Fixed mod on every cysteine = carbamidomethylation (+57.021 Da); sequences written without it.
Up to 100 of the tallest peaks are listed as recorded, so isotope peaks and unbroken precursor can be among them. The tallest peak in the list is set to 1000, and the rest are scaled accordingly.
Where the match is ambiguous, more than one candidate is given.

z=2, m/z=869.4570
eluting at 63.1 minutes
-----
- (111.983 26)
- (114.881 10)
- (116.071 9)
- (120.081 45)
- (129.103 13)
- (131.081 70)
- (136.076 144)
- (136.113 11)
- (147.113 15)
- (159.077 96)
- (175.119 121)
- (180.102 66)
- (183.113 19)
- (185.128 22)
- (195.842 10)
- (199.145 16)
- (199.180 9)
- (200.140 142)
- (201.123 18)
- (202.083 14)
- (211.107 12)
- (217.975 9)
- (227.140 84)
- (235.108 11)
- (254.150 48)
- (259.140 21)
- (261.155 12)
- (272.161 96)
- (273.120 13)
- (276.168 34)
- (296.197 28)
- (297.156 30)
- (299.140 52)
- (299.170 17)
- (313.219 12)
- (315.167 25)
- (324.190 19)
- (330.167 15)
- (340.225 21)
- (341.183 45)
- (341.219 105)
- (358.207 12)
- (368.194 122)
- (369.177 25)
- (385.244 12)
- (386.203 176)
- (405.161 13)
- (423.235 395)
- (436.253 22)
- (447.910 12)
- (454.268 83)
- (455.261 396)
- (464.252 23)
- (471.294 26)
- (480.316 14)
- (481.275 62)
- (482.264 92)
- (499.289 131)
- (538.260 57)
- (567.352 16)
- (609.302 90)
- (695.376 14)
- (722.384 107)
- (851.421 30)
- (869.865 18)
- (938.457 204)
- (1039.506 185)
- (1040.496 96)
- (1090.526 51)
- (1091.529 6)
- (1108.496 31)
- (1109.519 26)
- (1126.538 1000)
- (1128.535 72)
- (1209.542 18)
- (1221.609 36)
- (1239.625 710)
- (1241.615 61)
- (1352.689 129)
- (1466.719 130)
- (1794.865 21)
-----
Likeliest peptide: SAINLLSTSEIADFTR 99%
Formula: C75H124N20O27
Calculated mass: 1736.8945 Da
Matched intensity: 67%
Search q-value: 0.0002
From protein: Carboxyl-terminal protease (TPE_1680, S5ZNK7)
Location: 387-402
Measured neutral mass: 1736.899 Da
Order not fixed by the main ion series: S1-A2
Marked peaks: 120.081 -> imm F, 131.081 -> a2, 159.077 -> b2, 175.119 -> y1, 183.113 -> int LS-H2O, 185.128 -> int AI, 201.123 -> int LS, 254.150 -> b3-H2O, 259.140 -> y2-NH3, 272.161 -> b3, 276.168 -> y2, 299.170 -> int AIN, 330.167 -> int SEI, 341.219 -> int INL, 358.207 -> a4, 368.194 -> b4-H2O, 369.177 -> b4-NH3, 386.203 -> b4, 405.161 -> int STSE, 423.235 -> y3, 471.294 -> a5, 481.275 -> b5-H2O, 482.264 -> b5-NH3, 499.289 -> b5, 538.260 -> y4, 609.302 -> y5, 722.384 -> y6, 851.421 -> y7, 938.457 -> y8, 1039.506 -> y9, 1109.519 -> y10-NH3, 1126.538 -> y10, 1221.609 -> y11-H2O, 1239.625 -> y11

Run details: Protease for the digest: trypsin. The measurements were made on Q Exactive.